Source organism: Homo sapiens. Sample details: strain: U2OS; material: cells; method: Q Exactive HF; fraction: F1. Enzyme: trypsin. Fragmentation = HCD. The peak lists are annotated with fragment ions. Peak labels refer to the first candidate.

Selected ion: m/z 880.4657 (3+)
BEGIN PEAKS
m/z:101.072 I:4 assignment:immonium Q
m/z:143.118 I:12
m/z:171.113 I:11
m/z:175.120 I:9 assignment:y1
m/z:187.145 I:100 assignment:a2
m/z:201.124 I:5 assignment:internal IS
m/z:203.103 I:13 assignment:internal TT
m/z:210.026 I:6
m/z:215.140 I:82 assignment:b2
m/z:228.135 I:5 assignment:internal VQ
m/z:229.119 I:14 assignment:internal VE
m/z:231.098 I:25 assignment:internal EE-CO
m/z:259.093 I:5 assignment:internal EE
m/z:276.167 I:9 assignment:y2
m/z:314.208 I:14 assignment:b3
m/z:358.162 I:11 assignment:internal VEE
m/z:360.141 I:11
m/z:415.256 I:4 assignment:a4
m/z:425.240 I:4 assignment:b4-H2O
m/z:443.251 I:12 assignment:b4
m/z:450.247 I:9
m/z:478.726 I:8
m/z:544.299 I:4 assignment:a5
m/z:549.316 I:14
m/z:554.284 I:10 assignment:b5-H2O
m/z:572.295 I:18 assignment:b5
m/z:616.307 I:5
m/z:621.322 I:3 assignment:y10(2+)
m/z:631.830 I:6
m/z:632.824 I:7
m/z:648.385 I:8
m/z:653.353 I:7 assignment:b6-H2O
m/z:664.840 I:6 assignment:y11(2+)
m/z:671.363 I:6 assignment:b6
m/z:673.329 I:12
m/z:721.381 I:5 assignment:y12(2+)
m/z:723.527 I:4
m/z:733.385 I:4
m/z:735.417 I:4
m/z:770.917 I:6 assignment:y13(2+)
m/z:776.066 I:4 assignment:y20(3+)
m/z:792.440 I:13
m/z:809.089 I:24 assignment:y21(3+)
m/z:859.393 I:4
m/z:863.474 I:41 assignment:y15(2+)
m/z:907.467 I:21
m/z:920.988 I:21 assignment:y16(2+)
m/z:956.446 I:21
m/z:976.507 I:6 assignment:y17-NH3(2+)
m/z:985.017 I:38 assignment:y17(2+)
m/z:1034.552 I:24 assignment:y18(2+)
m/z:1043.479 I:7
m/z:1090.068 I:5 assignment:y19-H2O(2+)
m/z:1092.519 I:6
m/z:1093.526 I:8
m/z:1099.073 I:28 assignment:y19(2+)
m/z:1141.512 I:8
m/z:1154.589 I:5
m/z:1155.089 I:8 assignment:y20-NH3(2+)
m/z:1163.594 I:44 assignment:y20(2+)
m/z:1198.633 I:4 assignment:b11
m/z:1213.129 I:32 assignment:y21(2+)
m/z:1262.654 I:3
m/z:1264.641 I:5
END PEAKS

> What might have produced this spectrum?
#1 TIVEEVQDGKVISSREQVHQTTR - very high, 99%